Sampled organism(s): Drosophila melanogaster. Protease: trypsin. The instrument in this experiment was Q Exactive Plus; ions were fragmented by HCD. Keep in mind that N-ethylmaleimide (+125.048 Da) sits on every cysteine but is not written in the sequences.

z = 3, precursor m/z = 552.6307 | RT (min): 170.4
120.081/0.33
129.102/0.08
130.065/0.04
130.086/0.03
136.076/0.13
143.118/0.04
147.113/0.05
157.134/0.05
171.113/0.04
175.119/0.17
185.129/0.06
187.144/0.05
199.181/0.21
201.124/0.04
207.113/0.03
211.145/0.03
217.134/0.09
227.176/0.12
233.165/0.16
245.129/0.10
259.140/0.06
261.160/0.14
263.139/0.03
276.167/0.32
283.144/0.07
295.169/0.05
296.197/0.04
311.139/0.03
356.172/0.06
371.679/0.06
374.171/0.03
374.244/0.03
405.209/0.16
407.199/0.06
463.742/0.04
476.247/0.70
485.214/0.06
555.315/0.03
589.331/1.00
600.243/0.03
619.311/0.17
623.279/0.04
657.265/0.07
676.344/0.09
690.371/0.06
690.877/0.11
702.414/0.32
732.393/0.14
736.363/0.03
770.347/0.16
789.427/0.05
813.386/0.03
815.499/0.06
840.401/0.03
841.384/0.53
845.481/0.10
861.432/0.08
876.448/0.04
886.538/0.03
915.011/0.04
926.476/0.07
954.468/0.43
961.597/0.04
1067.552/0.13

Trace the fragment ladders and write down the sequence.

The uncharged mass of the precursor at m/z 552.6307 (3+) is 1654.870 Da.

y series, reading in from the C-terminus, initial value water plus a proton (19.018):
y1 175.119: +156.101 = R
y2 276.167: +101.048 = T
y3 405.209: +129.042 = E
y4 476.247: +71.038 = A
y5 589.331: +113.084 = L/I
y6 702.414: +113.083 = L/I
y7 815.499: +113.085 = L/I
y8 886.538: +71.039 = A
The gap from the last y ion to the whole peptide (MH+) is 769.34, which corresponds to an unassigned stretch

Stepping through the b ions from the N-terminus, beginning from a proton (1.007):
b? 356.172: +355.165 = an unassigned stretch
b? 485.214: +129.042 = E
b? 600.243: +115.029 = a gap consistent with D
b? 657.265: +57.022 = G
b? 770.347: +113.082 = L/I
b? 841.384: +71.037 = A
b? 954.468: +113.084 = L/I
b? 1067.552: +113.084 = L/I

Sequence with mass gaps: (355.165 Da)E(115.029 Da)GLALLLAETR. Read L as L or I.

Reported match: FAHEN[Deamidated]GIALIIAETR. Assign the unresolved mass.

FAH weighs 355.164, for the gap of 355.165.
N[Deamidated] weighs 115.027, for the gap of 115.029.
Whole peptide: calculated 1654.868 Da, measured 1654.870.

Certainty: high
Assigned peaks: 120.081 imm F | 143.118 internal-GI-CO | 157.134 internal-IA-CO | 171.113 internal-GI | 175.119 y1 | 185.129 internal-IA | 199.181 internal-LI-CO | 227.176 internal-LI | 259.140 y2-NH3 | 276.167 y2 | 295.169 y5++ | 356.172 b3 | 405.209 y3 | 476.247 y4 | 485.214 b4 | 589.331 y5 | 600.243 b5 | 657.265 b6 | 702.414 y6 | 770.347 b7 | 813.386 a8 | 815.499 y7 | 841.384 b8 | 886.538 y8 | 926.476 a9 | 954.468 b9 | 1067.552 b10